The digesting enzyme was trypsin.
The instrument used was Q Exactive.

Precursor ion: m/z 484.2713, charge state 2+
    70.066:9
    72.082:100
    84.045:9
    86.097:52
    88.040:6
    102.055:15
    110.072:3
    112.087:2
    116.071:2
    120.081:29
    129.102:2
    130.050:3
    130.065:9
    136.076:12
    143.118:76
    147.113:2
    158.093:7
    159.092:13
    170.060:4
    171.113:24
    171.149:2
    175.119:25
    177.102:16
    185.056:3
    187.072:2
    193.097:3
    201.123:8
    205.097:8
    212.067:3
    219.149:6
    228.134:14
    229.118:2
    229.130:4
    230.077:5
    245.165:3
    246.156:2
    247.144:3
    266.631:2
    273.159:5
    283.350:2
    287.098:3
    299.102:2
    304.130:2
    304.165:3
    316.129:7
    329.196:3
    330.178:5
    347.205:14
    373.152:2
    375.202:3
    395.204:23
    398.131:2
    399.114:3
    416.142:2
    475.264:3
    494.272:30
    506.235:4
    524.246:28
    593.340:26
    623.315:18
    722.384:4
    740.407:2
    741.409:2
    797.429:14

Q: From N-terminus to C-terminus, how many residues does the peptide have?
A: Residue count: 9.

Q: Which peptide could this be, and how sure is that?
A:
#1 GLGFVFTAR | firm

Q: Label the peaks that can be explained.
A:
m/z 72.08: Imm-V
m/z 143.12: a2+
m/z 86.10: Imm-L/I
m/z 494.27: y4+
m/z 120.08: Imm-F
m/z 593.34: y5+
m/z 175.12: y1+
m/z 171.11: b2+
m/z 177.10: GF-CO internal
m/z 347.21: y3+
m/z 797.43: y7+
m/z 228.13: b3+
m/z 205.10: GF internal
m/z 158.09: y1-NH3+
m/z 219.15: FV-CO internal
m/z 330.18: y3-NH3+
m/z 722.38: b7+
m/z 229.13: y2-NH3+
m/z 329.20: y3-H2O+
m/z 304.17: GFV internal
m/z 247.14: FV internal
m/z 475.26: prec-H2O++
m/z 375.20: b4+
m/z 112.09: Imm-R-NH3
m/z 246.16: y2+
m/z 740.41: y6+
Probable co-eluting peptide: DNGEWEVVEGYR (3+, m/z 484.88): b2+ 230.08, b3+ 287.10, y3+ 395.20, b4+ 416.14, y4+ 524.25, y5+ 623.32